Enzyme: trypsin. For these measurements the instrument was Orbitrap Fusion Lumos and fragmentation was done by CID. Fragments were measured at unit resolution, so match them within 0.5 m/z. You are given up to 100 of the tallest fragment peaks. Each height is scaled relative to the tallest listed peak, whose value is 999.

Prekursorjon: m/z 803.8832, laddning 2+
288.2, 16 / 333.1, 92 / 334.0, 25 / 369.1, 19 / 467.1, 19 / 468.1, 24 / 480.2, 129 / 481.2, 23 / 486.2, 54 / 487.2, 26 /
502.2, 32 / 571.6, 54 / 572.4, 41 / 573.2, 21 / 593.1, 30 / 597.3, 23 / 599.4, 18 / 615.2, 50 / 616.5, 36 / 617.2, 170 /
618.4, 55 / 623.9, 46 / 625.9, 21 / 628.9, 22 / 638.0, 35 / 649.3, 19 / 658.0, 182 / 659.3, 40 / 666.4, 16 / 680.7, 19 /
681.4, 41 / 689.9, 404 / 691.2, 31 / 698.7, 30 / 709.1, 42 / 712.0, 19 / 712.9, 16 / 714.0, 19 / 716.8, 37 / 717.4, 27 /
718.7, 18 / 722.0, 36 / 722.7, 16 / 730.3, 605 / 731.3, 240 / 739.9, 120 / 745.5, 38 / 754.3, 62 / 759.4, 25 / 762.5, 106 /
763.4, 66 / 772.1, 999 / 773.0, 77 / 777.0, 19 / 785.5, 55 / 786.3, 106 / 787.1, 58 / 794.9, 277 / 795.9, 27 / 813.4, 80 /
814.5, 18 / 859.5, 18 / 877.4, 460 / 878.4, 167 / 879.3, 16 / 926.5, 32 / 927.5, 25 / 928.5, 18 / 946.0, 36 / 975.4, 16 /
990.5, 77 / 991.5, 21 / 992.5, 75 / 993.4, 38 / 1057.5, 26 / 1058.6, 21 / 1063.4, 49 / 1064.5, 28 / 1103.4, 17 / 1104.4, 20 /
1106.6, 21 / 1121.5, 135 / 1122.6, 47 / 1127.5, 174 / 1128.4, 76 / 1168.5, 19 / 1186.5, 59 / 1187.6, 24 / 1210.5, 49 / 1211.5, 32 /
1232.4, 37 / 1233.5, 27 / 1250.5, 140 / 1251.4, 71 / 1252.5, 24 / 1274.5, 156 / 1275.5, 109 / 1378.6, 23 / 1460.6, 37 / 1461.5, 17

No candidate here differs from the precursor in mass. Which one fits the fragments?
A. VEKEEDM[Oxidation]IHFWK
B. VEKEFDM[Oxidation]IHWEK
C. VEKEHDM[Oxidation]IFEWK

It is A, VEKEEDM[Oxidation]IHFWK.

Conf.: almost certain, 99%
Labelled peaks:
333.1,y2
468.1,b4-18
480.2,y3
481.2,y3+i
486.2,b4
597.3,b5-18
615.2,b5
617.2,y4
618.4,y4+i
689.9,y10(2+)
730.3,b6 or y5
754.3,y11(2+)
794.9,precursor-18(2+)
877.4,y6
878.4,y6+i
990.5,b8
991.5,b8+i
992.5,y7
993.4,y7+i
1121.5,y8
1122.6,y8+i
1127.5,b9
1128.4,b9+i
1232.4,y9-18
1250.5,y9
1251.4,y9+i
1274.5,b10
1275.5,b10+i
1378.6,y10
1460.6,b11
1461.5,b11+i